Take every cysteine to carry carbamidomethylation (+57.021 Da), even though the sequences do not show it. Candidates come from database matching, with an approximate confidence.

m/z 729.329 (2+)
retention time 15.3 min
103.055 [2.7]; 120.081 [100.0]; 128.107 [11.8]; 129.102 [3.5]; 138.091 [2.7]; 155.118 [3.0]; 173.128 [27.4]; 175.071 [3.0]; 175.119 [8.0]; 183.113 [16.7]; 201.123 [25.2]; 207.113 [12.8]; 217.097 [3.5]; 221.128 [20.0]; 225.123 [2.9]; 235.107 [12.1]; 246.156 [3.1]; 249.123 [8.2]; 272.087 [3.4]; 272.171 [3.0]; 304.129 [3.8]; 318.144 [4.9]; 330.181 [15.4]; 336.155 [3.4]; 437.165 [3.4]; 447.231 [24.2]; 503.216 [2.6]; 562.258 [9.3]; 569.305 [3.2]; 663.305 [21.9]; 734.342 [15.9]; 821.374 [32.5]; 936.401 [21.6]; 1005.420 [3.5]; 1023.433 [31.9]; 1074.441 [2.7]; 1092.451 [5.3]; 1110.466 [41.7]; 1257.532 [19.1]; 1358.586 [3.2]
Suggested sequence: VTFSSDSATDSNAR (firm, 99%)
Formula: C58H92N18O26
Theoretical neutral mass: 1456.6430 Da
Share of listed intensity explained: 92%
Cleavages seen: 12 of 13
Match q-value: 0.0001
Source protein: Membrane-associated protease 1 (RIL182_02786, C7GEF0)
Position in protein: 24-37
Species: Roseburia intestinalis
Precursor neutral mass: 1456.643 Da
Order not shown by the fragments: S11-N12
Explained peaks: {"y1": 175.119, "y2": 246.156, "y4": 447.231, "y5": 562.258, "y6": 663.305, "y7": 734.342, "y8": 821.374, "y9": 936.401, "y10": 1023.433, "y11": 1110.466, "y12": 1257.532, "y13": 1358.586, "b2": 201.123, "y10-H2O": 1005.420, "y10-H2O^2": 503.216, "y11-H2O": 1092.451, "b2-H2O": 183.113, "b3-H2O": 330.181, "a2": 173.128, "internal SS": 175.071, "internal FS-CO": 207.113, "internal FS-H2O": 217.097, "internal TF-CO": 221.128, "internal FS": 235.107, "internal TF": 249.123, "internal TFS-H2O": 318.144, "internal TFS": 336.155, "internal FSSD": 437.165, "F immonium": 120.081}

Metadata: Source species: Roseburia intestinalis L1-82. The sample: strain: L1-82; genome: PRJNA30005; medium: YCFA with 0.5% glucose; time: mid-exponential phase. Protein cleavage by trypsin. Mass spectrometer Q Exactive, fragmentation HCD.